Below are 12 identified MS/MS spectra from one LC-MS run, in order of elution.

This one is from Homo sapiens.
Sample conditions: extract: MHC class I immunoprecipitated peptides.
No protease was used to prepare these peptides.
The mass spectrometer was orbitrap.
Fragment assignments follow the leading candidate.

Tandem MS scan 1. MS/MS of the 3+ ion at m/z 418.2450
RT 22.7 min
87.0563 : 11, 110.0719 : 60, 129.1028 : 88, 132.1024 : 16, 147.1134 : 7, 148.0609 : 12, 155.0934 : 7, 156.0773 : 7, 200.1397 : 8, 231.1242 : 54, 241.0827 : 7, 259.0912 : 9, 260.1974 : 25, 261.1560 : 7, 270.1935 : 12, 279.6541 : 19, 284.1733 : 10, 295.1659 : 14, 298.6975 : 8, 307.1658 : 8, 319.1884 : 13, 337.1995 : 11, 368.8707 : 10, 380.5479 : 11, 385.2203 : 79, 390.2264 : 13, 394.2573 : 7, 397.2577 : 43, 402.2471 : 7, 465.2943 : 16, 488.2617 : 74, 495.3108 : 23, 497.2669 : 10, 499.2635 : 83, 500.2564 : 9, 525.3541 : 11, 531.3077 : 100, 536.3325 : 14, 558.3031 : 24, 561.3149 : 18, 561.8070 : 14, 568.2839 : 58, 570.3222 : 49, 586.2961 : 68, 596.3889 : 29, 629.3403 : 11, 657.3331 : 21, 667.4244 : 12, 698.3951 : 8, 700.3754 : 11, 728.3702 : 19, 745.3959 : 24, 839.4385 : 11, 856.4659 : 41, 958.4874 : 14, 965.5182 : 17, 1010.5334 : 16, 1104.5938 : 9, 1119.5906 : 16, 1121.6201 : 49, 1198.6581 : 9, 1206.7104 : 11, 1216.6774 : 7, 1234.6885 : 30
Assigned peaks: 132.1024 [y1], 260.1974 [y2], 397.2577 [y3], 525.3541 [y4], 596.3889 [y5], 298.6975 [y5++], 667.4244 [y6], 270.1935 [b2], 385.2203 [b3], 499.2635 [b4], 586.2961 [b5], 657.3331 [b6], 728.3702 [b7], 856.4659 [b8], 497.2669 [b9++], 1121.6201 [b10], 561.3149 [b10++], 965.5182 [y9-H2O], 568.2839 [b5-H2O], 839.4385 [b8-NH3], 488.2617 [b9-H2O++], 1104.5938 [b10-NH3], 558.3031 [a5], 629.3403 [a6], 700.3754 [a7], 200.1397 [internal-AK], 337.1995 [internal-AKH], 394.2573 [internal-KHK], 465.2943 [internal-AKHK], 87.0563 [N immonium], 110.0719 [H immonium]
Shortlist: {"RLDNSAAKHKL": 0.99}
Chemical formula: C53H93N19O16 | Backbone bonds with an ion: 9 of 10 | Order not shown by the fragments: R1-L2

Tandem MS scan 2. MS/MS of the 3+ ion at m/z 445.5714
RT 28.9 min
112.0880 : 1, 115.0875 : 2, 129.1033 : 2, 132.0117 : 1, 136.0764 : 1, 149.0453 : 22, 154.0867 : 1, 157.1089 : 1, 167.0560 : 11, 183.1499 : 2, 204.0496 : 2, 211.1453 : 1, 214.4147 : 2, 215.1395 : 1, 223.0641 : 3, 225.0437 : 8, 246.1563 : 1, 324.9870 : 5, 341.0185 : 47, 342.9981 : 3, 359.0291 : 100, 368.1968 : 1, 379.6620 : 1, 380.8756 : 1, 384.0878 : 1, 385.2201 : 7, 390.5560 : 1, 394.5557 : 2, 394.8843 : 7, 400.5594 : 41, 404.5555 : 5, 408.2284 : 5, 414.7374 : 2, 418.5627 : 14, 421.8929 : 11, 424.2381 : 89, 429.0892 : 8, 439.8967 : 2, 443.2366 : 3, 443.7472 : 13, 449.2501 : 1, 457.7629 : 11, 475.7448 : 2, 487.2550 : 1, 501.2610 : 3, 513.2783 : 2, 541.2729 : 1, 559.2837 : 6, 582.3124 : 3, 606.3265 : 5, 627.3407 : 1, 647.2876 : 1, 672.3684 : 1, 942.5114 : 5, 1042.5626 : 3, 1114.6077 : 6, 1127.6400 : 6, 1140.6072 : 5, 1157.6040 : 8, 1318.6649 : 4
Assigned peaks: 246.1563 [y2], 475.7448 [y8++], 385.2201 [b3], 559.2837 [b5], 672.3684 [b6], 414.7374 [b7++], 942.5114 [b8], 443.2366 [y4-CH4SO], 443.7472 [y8-CH4SO++], 368.1968 [b3-NH3], 541.2729 [b5-H2O], 424.2381 [parent-CH4SO+++], 439.8967 [parent-NH3+++], 112.0880 [R-NH3 immonium]
Shortlist: {"RLDSSIRNM[Oxidation]RA": 0.90}
Chemical formula: C52H95N21O18S | Backbone bonds with an ion: 6 of 10 | Order not shown by the fragments: R1-D3, R10-A11

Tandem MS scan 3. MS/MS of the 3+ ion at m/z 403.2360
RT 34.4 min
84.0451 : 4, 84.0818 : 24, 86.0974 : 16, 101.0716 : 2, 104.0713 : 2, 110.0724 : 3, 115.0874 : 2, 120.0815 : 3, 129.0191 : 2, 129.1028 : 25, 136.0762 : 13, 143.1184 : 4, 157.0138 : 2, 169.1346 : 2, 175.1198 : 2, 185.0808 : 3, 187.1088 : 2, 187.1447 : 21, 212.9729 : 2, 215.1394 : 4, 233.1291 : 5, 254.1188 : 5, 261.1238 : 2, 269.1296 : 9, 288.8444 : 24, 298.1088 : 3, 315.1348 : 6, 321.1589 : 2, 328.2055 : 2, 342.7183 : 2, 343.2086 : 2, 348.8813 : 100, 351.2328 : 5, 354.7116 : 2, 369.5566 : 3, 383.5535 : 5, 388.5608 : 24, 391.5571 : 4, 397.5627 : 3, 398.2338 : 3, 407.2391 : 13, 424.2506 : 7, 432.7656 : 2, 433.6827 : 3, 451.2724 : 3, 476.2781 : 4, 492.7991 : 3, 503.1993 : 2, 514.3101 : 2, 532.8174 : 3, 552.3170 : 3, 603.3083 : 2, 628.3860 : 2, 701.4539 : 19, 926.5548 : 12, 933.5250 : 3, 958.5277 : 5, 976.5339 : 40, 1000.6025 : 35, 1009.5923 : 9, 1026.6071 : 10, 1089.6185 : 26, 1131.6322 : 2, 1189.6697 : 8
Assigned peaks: 451.2724 [y3], 552.3170 [y4], 354.7116 [y5++], 432.7656 [y6++], 288.8444 [y6+++], 369.5566 [y8+++], 215.1394 [b2], 1026.6071 [b8], 321.1589 [y2-NH3], 424.2506 [y6-NH3++], 976.5339 [y7-NH3], 1089.6185 [y8-NH3], 1009.5923 [b8-NH3], 187.1447 [a2], 397.5627 [parent-NH3+++], 84.0451 [E-H2O immonium], 86.0974 [L/I immonium], 136.0762 [Y immonium]
Shortlist: {"TLERRTLRY": 0.99}
Chemical formula: C52H90N18O15 | Backbone bonds with an ion: 7 of 8 | Order not shown by the fragments: L7-R8

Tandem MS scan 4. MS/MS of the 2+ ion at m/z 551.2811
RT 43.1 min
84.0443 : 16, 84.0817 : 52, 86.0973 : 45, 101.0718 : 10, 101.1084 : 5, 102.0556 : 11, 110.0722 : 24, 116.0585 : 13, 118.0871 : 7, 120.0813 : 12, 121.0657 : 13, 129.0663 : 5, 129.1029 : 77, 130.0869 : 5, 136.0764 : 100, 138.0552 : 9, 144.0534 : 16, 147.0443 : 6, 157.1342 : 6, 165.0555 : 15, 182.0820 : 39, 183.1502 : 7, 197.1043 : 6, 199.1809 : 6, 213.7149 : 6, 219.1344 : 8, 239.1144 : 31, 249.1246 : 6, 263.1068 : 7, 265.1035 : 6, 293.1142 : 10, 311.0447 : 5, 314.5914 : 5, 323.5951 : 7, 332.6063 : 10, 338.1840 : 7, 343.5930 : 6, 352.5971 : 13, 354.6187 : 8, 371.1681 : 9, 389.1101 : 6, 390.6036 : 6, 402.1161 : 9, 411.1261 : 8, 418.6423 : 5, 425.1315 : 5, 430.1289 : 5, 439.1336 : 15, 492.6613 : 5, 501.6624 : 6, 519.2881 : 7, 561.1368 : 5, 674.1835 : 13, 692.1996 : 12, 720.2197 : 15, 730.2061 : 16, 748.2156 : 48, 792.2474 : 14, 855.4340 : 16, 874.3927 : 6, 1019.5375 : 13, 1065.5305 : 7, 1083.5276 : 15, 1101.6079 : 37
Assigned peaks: 118.0871 [y1], 219.1344 [y2], 874.3927 [y7], 338.1840 [y3-H2O], 101.1084 [a1], 84.0817 [K-NH3 immonium], 110.0722 [H immonium]
Shortlist: {"KVNWM[Oxidation]AHTV": 0.90}
Chemical formula: C49H76N14O13S | Backbone bonds with an ion: 3 of 8 | Order not shown by the fragments: K1-V2, N3-H7

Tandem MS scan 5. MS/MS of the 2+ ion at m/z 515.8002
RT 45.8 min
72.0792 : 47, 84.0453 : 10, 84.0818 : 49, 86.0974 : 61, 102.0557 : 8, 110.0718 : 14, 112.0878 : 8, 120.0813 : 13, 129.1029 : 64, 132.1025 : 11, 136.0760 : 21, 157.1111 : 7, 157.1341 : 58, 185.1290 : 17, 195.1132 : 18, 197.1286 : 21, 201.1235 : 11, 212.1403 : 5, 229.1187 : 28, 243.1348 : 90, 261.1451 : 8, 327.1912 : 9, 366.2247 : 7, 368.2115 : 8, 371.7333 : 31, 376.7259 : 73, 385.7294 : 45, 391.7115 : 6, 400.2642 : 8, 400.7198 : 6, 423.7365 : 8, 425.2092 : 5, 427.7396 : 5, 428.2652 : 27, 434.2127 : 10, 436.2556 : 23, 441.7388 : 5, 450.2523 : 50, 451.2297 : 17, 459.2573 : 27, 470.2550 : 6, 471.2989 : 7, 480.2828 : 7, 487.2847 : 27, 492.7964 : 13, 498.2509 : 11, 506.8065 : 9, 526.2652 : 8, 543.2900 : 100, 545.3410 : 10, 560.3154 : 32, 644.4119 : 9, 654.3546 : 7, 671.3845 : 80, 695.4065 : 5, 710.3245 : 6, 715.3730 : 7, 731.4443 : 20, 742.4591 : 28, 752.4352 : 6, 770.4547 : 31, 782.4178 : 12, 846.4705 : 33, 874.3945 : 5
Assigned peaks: 132.1025 [y1], 261.1451 [y2], 428.2652 [b4], 543.2900 [b5], 671.3845 [b6], 770.4547 [b7], 385.7294 [b7++], 450.2523 [b8++], 243.1348 [y2-H2O], 526.2652 [b5-NH3], 654.3546 [b6-NH3], 327.1912 [b6-H2O++], 376.7259 [b7-H2O++], 441.7388 [b8-NH3++], 742.4591 [a7], 201.1235 [internal-VE-CO], 229.1187 [internal-VE], 72.0792 [V immonium], 84.0453 [E-H2O immonium], 84.0818 [K-NH3 immonium], 86.0974 [L/I immonium], 102.0557 [E immonium], 112.0878 [R-NH3 immonium]
Shortlist: {"RTAVDKVEL": 0.99}
Chemical formula: C44H79N13O15 | Backbone bonds with an ion: 5 of 8 | Order not shown by the fragments: R1-V4

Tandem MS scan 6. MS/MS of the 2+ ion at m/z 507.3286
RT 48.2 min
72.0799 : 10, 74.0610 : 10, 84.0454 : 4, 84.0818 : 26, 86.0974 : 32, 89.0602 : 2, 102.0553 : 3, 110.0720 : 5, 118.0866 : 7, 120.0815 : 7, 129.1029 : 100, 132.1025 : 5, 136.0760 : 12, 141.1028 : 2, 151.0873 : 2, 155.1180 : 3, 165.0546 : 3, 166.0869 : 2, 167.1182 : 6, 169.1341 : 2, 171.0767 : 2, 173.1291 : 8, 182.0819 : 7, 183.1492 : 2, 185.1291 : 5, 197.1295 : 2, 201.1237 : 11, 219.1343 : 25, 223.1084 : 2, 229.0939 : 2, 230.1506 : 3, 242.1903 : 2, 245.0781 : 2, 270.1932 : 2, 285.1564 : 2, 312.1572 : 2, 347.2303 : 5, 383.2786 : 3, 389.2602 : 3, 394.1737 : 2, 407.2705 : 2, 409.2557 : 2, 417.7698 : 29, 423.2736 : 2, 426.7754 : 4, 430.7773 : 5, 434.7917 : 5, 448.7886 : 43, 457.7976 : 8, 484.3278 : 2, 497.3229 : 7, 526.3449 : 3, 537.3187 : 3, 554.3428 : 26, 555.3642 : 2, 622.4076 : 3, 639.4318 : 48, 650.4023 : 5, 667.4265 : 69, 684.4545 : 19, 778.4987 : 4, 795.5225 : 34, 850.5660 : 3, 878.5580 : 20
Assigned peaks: 118.0866 [y1], 219.1343 [y2], 347.2303 [y3], 270.1932 [b2], 383.2786 [b3], 497.3229 [b4], 554.3428 [b5], 667.4265 [b6], 795.5225 [b7], 448.7886 [b8++], 201.1237 [y2-H2O], 537.3187 [b5-NH3], 650.4023 [b6-NH3], 778.4987 [b7-NH3], 389.2602 [b7-H2O++], 878.5580 [b8-H2O], 526.3449 [a5], 639.4318 [a6], 230.1506 [internal-KT], 285.1564 [internal-ING], 72.0799 [V immonium], 74.0610 [T immonium], 84.0818 [K-NH3 immonium], 86.0974 [L/I immonium]
Shortlist: {"RIINGLKTV": 0.99}
Chemical formula: C45H84N14O12 | Backbone bonds with an ion: 7 of 8 | Order not shown by the fragments: R1-I2

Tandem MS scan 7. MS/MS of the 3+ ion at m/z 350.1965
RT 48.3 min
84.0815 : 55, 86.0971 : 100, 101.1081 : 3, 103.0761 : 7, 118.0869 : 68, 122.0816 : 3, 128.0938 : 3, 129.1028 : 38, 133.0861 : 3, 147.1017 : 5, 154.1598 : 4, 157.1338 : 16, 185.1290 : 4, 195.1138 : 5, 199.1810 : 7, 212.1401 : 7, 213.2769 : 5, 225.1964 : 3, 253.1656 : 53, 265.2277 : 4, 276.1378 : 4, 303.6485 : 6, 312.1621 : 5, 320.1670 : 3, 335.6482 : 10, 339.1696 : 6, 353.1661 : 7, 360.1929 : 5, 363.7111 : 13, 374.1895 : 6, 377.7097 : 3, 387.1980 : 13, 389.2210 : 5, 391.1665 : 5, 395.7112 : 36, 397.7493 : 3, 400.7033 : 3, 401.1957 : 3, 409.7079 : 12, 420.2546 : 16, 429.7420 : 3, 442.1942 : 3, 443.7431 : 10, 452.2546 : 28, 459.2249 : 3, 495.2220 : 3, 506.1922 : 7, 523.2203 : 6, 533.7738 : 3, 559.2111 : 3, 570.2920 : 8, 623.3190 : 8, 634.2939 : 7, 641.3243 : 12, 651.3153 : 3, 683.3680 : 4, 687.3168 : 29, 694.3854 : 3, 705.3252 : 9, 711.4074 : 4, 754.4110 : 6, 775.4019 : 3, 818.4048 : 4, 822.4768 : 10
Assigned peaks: 118.0869 [y1], 276.1378 [b2], 391.1665 [b3], 506.1922 [b4], 634.2939 [b5], 705.3252 [b6], 353.1661 [b6++], 818.4048 [b7], 409.7079 [b7++], 212.1401 [b2-CH4SO], 442.1942 [b4-CH4SO], 570.2920 [b5-CH4SO], 641.3243 [b6-CH4SO], 687.3168 [b6-H2O], 754.4110 [b7-CH4SO], 400.7033 [b7-H2O++], 401.1957 [b7-NH3++], 101.1081 [a1], 84.0815 [K-NH3 immonium], 86.0971 [L/I immonium]
Shortlist: {"KM[Oxidation]DDKALLV": 0.99}
Chemical formula: C45H81N11O15S | Backbone bonds with an ion: 7 of 8 | Order not shown by the fragments: K1-M2

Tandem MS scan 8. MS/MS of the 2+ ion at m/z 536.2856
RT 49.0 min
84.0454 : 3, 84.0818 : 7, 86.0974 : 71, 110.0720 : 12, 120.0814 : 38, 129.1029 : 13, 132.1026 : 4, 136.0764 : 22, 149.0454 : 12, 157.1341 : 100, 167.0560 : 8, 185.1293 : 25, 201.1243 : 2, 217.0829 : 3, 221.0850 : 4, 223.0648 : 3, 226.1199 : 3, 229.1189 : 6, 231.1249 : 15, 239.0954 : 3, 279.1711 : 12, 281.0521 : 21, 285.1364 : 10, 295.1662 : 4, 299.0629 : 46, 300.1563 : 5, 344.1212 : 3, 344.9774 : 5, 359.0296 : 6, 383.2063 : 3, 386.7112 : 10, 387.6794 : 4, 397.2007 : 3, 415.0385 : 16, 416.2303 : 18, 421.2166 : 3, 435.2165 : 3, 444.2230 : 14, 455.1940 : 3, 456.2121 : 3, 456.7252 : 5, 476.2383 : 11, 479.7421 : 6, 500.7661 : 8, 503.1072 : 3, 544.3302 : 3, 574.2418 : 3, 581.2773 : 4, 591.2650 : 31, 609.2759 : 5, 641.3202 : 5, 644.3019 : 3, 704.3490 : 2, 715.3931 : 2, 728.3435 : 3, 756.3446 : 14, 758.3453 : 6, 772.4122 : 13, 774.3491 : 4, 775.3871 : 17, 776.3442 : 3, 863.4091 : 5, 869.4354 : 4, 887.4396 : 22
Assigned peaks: 132.1026 [y1], 279.1711 [y2], 416.2303 [y3], 544.3302 [y4], 715.3931 [y6], 772.4122 [y7], 386.7112 [y7++], 887.4396 [y8], 444.2230 [y8++], 500.7661 [y9++], 185.1293 [b2], 300.1563 [b3], 397.2007 [b8++], 869.4354 [y8-H2O], 435.2165 [y8-H2O++], 775.3871 [b8-H2O], 157.1341 [a2], 201.1243 [internal-LD-CO], 229.1189 [internal-LD], 285.1364 [internal-HF], 344.1212 [internal-DGGN], 84.0818 [K-NH3 immonium], 86.0974 [L/I immonium], 110.0720 [H immonium], 120.0814 [F immonium]
Shortlist: {"ALDGGNKHFL": 0.99}
Chemical formula: C48H74N14O14 | Backbone bonds with an ion: 8 of 9 | Order not shown by the fragments: G5-N6

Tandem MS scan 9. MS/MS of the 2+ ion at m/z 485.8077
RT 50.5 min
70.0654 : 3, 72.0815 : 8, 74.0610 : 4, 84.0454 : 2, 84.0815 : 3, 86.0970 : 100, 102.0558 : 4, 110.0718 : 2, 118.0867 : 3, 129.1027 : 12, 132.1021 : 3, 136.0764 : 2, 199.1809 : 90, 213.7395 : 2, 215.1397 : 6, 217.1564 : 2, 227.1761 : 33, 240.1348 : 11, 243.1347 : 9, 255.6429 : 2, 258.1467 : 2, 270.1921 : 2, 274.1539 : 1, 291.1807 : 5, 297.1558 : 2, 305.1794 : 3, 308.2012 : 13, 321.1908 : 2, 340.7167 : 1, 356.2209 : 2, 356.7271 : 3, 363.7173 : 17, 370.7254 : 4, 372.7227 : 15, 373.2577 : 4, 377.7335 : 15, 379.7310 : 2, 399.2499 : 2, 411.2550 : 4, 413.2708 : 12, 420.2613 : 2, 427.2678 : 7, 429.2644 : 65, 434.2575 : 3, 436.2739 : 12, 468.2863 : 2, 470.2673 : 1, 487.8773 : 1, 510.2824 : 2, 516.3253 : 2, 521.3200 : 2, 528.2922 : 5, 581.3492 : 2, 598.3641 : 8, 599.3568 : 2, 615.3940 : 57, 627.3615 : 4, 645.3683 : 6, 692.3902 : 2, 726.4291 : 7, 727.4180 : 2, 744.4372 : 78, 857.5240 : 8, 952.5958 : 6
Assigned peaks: 118.0867 [y1], 217.1564 [y2], 373.2577 [y3], 615.3940 [y5], 308.2012 [y5++], 744.4372 [y6], 372.7227 [y6++], 857.5240 [y7], 429.2644 [y7++], 227.1761 [b2], 356.2209 [b3], 598.3641 [b5], 377.7335 [b6++], 427.2678 [b7++], 726.4291 [y6-H2O], 727.4180 [y6-NH3], 363.7173 [y6-H2O++], 420.2613 [y7-H2O++], 199.1809 [a2], 215.1397 [internal-LE-CO], 240.1348 [internal-EK-H2O], 243.1347 [internal-LE], 258.1467 [internal-EK], 399.2499 [internal-KNR], 528.2922 [internal-EKNR], 72.0815 [V immonium], 84.0454 [E-H2O immonium], 84.0815 [K-NH3 immonium], 86.0970 [L/I immonium], 102.0558 [E immonium]
Shortlist: {"LLEKNRVV": 0.99}
Chemical formula: C43H79N13O12 | Backbone bonds with an ion: 6 of 7 | Order not shown by the fragments: K4-N5

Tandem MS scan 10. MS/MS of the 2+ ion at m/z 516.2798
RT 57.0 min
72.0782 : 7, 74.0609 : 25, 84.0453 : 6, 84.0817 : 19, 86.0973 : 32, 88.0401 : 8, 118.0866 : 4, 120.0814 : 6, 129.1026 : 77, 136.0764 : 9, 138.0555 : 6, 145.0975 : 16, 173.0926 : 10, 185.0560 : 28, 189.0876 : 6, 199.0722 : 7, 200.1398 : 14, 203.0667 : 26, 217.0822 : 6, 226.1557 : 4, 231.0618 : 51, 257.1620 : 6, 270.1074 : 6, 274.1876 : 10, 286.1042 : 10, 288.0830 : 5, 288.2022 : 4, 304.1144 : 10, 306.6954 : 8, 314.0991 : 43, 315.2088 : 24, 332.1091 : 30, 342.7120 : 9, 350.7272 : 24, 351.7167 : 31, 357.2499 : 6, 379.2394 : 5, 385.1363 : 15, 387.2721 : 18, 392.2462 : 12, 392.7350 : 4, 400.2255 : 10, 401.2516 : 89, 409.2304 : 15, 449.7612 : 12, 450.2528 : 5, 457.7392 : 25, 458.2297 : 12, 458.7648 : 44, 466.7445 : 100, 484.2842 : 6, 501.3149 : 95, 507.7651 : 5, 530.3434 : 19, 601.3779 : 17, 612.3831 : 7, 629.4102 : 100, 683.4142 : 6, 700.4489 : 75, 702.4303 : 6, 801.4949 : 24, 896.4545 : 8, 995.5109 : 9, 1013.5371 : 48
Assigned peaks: 118.0866 [y1], 274.1876 [y2], 387.2721 [y3], 501.3149 [y4], 629.4102 [y5], 315.2088 [y5++], 700.4489 [y6], 350.7272 [y6++], 801.4949 [y7], 401.2516 [y7++], 458.7648 [y8++], 231.0618 [b2], 332.1091 [b3], 457.7392 [b8++], 257.1620 [y2-NH3], 484.2842 [y4-NH3], 612.3831 [y5-NH3], 306.6954 [y5-NH3++], 683.4142 [y6-NH3], 392.2462 [y7-H2O++], 392.7350 [y7-NH3++], 449.7612 [y8-H2O++], 450.2528 [y8-NH3++], 314.0991 [b3-H2O], 385.1363 [b4-H2O], 896.4545 [b8-H2O], 88.0401 [a1], 203.0667 [a2], 304.1144 [a3], 507.7651 [parent-NH3++], 145.0975 [internal-TA-CO], 173.0926 [internal-TA], 189.0876 [internal-DT-CO], 199.0722 [internal-DT-H2O], 200.1398 [internal-AK], 217.0822 [internal-DT], 74.0609 [T immonium], 84.0817 [K-NH3 immonium], 86.0973 [L/I immonium]
Shortlist: {"DDTAKNLRV": 0.99}
Chemical formula: C42H74N14O16 | Backbone bonds with an ion: 8 of 8 | Order not shown by the fragments: none

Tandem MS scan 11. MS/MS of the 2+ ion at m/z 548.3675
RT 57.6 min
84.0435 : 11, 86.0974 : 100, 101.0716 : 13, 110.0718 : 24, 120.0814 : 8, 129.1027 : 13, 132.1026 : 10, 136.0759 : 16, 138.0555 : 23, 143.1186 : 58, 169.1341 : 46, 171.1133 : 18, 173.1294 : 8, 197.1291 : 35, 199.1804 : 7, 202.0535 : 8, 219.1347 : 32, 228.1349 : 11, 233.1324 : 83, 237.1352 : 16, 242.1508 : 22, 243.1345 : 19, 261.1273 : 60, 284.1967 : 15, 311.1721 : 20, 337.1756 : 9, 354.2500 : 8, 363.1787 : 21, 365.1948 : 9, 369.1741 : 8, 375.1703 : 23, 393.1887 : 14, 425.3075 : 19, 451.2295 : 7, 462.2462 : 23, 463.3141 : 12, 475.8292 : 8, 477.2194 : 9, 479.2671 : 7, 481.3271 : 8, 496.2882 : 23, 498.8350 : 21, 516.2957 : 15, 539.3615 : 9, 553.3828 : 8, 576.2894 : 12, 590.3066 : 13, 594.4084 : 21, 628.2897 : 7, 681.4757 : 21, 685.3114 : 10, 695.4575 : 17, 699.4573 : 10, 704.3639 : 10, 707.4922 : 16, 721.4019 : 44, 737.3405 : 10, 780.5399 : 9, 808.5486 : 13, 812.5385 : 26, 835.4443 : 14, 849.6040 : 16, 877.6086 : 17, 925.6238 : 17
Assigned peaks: 219.1347 [y2], 699.4573 [y6], 812.5385 [y7], 925.6238 [y8], 463.3141 [y8++], 171.1133 [b2], 284.1967 [b3], 553.3828 [b5], 681.4757 [b6], 877.6086 [b8], 143.1186 [a2], 849.6040 [a8], 539.3615 [parent-H2O++], 481.3271 [internal-RKPV], 86.0974 [L/I immonium]
Shortlist: {"GLIIRKPVTV": 0.99}
Chemical formula: C51H94N14O12 | Backbone bonds with an ion: 6 of 9 | Order not shown by the fragments: G1-L2, P7-V8, T9-V10

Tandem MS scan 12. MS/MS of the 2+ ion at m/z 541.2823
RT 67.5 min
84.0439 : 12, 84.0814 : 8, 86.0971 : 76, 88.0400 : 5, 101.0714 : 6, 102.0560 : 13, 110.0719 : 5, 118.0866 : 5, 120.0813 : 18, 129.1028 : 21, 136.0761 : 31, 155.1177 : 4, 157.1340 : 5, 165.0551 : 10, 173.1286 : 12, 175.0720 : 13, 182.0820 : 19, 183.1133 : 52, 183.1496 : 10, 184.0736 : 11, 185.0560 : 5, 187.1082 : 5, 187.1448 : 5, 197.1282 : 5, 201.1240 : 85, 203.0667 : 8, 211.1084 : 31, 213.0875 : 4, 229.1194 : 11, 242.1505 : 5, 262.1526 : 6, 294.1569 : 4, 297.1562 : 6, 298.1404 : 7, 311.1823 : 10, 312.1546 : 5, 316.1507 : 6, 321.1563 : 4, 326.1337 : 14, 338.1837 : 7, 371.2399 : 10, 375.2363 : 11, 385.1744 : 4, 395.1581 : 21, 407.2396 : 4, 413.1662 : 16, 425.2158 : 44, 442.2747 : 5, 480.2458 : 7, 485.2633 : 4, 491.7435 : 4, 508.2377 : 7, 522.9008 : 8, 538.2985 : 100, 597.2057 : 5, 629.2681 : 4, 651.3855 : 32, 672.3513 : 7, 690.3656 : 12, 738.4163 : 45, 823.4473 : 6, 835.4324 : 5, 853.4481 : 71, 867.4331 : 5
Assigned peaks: 182.0820 [y1], 338.1837 [y2], 425.2158 [y3], 538.2985 [y4], 651.3855 [y5], 738.4163 [y6], 853.4481 [y7], 229.1194 [b2], 321.1563 [y2-NH3], 835.4324 [y7-H2O], 211.1084 [b2-H2O], 326.1337 [b3-H2O], 413.1662 [b4-H2O], 102.0560 [a1], 201.1240 [a2], 316.1507 [a3], 175.0720 [internal-DS-CO], 185.0560 [internal-DS-H2O], 203.0667 [internal-DS], 84.0439 [E-H2O immonium], 86.0971 [L/I immonium], 88.0400 [D immonium], 136.0761 [Y immonium]
Shortlist: {"EVDSLLSRY": 0.99}
Chemical formula: C47H76N12O17 | Backbone bonds with an ion: 7 of 8 | Order not shown by the fragments: E1-V2